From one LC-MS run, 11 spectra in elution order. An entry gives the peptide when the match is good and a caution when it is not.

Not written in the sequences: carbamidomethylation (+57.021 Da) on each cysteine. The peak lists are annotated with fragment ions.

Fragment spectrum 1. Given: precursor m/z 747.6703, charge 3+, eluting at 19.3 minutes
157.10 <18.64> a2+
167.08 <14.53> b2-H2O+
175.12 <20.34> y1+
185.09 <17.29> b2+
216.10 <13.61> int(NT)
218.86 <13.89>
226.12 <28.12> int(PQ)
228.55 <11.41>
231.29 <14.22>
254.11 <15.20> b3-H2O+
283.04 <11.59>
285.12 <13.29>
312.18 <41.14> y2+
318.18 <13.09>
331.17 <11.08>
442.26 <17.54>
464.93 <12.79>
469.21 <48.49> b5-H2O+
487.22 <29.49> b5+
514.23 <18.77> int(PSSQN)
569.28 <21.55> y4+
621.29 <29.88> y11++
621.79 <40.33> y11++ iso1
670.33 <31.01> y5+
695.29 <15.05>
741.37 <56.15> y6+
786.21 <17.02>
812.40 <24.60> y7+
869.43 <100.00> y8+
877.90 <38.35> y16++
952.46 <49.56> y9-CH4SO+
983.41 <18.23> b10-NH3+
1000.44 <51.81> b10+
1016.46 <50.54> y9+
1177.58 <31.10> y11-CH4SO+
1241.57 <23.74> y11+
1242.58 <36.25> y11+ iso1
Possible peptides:
1. PSSNTPSSQNPQM[Oxidation]GAATQEHR: highly likely, 90%
2. PSSNTPSSQNP[Oxidation]QMGAATQEHR: less likely, 5%
The peaks do not settle the modification site.
Matched intensity: 85%

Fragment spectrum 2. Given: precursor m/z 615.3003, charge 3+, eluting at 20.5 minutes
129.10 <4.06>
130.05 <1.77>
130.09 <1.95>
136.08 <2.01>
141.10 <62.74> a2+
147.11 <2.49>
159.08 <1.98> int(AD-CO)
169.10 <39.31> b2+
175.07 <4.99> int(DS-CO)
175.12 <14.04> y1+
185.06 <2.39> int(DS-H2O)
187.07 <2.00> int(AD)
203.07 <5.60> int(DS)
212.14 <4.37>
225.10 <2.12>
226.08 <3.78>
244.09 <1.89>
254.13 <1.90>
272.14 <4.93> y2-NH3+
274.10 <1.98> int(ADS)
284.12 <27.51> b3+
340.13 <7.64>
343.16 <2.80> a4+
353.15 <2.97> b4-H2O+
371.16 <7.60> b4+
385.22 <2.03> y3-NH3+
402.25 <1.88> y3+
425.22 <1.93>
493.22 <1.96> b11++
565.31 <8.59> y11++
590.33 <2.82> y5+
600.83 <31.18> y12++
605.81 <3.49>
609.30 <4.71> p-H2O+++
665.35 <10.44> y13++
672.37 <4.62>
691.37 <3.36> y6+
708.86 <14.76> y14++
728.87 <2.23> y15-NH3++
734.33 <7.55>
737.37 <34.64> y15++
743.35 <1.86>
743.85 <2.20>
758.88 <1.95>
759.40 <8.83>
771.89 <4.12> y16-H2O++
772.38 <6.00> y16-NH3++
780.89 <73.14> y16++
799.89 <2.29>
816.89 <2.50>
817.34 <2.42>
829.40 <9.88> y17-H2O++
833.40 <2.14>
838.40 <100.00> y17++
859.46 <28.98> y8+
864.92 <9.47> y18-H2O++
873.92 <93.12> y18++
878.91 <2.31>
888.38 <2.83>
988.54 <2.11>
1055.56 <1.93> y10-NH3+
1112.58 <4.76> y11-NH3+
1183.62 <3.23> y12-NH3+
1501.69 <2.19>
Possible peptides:
1. PADSGSEAGGRPATSTLNR: almost certain, 99%
Matched intensity: 88%

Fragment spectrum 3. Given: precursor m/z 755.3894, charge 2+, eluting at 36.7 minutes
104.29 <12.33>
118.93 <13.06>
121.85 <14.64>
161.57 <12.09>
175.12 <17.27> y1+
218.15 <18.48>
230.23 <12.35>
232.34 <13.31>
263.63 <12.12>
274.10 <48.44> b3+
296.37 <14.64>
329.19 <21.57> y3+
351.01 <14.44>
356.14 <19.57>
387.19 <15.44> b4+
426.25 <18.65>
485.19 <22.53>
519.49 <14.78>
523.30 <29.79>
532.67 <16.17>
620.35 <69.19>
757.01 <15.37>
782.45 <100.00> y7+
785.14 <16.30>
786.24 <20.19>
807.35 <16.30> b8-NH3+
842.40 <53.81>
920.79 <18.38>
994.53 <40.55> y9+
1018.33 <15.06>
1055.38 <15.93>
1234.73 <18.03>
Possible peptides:
1. SGELQPDPDLKPGR via the M+1 peak: highly likely, 90%
Matched intensity: 34%

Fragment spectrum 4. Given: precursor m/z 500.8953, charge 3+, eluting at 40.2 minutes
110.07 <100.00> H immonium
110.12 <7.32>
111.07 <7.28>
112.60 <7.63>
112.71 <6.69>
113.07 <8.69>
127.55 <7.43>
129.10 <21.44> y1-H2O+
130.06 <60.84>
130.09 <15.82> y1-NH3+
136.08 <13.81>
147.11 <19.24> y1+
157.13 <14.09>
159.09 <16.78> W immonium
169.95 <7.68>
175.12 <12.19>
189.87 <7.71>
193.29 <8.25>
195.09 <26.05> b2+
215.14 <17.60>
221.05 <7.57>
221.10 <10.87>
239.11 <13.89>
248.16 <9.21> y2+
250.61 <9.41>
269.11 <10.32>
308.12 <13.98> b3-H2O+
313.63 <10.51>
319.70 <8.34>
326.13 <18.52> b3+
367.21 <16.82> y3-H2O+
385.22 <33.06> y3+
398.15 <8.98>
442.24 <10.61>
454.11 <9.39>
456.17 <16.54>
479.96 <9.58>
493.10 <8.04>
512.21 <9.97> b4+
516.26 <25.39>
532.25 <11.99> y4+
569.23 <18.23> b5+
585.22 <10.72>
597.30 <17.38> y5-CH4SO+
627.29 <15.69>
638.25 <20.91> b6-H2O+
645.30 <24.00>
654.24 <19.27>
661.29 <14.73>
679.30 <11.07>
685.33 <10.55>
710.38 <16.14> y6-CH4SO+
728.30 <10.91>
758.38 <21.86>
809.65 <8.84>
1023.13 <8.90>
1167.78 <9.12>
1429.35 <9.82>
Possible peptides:
1. HGMWGSALEM[Oxidation]HTK: about even, 40%
2. HGM[Oxidation]WGSALEMHTK: less likely, 35%
3. HGMW[Oxidation]GSALEMHTK: less likely, 20%
The peaks do not settle the modification site.

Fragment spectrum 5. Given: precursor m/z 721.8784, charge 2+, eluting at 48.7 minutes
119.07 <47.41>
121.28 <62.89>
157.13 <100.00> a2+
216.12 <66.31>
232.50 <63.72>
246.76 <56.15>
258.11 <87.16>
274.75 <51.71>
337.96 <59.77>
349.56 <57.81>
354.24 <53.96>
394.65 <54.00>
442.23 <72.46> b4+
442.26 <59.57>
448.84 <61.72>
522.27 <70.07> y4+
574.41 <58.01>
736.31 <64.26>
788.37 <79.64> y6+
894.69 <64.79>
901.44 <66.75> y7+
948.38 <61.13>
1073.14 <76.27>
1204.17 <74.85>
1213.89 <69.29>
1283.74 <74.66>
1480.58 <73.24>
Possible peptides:
1. AIQEVLHEPSYR via the M+1 peak: more likely than not, 80%

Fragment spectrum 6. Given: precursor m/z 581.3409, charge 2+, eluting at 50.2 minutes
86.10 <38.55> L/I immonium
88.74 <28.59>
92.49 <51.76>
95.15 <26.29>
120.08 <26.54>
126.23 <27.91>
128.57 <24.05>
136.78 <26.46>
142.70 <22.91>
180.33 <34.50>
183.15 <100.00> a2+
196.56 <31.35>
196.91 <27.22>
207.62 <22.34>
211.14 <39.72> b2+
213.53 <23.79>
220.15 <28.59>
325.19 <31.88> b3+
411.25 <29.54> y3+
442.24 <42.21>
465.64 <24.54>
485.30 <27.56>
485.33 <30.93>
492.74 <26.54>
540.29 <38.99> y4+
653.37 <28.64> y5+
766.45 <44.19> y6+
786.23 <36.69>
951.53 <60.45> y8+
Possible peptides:
1. PINAIIEHVR: almost certain, 99%
Matched intensity: 41%

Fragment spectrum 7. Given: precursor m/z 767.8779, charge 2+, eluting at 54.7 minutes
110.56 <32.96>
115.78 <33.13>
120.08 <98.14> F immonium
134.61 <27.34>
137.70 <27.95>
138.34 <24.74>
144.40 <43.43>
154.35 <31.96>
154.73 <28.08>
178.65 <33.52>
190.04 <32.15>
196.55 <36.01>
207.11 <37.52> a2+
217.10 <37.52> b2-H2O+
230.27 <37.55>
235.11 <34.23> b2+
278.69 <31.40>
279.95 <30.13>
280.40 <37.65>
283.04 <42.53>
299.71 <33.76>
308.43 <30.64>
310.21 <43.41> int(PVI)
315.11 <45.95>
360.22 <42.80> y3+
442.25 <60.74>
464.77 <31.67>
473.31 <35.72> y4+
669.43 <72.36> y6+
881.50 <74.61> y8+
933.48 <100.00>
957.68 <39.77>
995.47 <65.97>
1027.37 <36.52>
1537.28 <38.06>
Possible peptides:
1. FSSSEDPDPVIVNK via the M+1 peak: highly likely, 90%
Matched intensity: 32%

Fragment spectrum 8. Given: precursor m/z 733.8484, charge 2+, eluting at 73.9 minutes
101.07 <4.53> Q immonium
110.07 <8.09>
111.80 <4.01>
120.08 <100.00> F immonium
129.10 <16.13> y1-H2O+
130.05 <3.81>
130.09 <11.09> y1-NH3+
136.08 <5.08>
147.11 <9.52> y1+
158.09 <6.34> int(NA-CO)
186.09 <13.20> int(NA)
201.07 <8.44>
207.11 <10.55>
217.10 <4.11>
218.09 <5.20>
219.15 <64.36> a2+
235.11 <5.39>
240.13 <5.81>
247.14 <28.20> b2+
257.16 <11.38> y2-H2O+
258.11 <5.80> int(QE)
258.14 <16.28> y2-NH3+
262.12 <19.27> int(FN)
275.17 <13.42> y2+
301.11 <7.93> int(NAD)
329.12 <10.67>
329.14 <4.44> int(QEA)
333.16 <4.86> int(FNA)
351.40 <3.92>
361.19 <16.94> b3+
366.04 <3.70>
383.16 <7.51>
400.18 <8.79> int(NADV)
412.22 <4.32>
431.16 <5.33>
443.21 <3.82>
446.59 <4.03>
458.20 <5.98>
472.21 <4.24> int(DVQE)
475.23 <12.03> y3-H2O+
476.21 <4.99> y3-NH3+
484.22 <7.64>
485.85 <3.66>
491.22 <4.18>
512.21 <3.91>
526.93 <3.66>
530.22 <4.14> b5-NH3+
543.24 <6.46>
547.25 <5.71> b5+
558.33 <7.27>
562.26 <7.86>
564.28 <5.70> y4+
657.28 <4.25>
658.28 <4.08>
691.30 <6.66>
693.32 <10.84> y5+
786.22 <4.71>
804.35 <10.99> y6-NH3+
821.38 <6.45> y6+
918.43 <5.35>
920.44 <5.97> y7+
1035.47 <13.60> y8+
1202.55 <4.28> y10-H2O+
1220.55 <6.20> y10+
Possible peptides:
1. VFNADVQEAW[Dioxidation]QK: highly likely, 90%
Matched intensity: 72%

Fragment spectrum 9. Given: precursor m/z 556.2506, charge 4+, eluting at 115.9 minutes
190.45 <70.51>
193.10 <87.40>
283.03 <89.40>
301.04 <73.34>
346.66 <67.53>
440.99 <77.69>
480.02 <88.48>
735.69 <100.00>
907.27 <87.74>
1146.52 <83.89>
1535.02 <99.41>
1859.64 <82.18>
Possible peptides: none found

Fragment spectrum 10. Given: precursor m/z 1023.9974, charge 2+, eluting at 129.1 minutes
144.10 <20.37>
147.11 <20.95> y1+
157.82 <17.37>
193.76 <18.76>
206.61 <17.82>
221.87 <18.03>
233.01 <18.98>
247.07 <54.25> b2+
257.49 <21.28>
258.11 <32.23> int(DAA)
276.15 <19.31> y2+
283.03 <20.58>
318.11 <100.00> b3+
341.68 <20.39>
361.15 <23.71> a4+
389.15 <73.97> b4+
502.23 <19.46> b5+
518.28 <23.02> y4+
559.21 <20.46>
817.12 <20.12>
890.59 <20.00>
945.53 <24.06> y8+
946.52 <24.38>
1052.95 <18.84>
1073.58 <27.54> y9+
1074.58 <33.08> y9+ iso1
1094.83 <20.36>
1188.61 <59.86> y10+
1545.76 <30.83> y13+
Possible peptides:
1. MDAAIEDLN[Deamidated]QSLNLLEEK: highly likely, 90%
Matched intensity: 65%

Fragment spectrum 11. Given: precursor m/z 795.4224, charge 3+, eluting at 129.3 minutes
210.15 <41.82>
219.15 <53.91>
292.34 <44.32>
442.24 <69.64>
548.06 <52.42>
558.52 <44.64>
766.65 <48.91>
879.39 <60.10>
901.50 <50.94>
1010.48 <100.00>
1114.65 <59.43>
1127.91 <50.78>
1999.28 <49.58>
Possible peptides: no peptide assigned

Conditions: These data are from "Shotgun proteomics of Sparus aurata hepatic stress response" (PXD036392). In terms of species, the sample is from Sparus aurata. Experimental condition: material: liver; trial: hypoxia; time: 48 h. The protease used was trypsin. Source instrument: Q Exactive.